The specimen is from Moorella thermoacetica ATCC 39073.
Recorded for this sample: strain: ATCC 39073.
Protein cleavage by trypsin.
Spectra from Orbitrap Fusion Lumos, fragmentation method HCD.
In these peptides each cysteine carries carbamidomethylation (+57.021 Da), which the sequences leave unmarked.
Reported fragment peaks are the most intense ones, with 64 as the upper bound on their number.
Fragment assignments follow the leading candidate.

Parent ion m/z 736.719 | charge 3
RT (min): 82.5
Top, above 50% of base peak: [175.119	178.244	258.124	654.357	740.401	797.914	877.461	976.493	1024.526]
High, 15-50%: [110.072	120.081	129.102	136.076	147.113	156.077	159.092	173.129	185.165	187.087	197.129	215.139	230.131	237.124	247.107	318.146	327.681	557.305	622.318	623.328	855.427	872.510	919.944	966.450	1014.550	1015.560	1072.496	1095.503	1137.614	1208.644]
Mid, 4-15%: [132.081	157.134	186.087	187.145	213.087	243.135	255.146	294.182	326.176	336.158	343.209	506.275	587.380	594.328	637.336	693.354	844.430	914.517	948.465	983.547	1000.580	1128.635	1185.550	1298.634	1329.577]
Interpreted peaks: 110.07 H immonium; 129.10 y1-H2O; 147.11 y1; 173.13 y3 2+; 215.14 a2; 243.14 b2; 587.38 y5; 594.33 a5; 622.32 b5; 693.35 b6; 872.51 y8; 966.45 b9; 983.55 y9-NH3; 1000.58 y9; 1095.50 b10
Likeliest peptide: LEEHLASGEEIQGEVIEVVK
ID confidence: 99%
PTMs: none
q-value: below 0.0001
Measured neutral mass: 2207.135 Da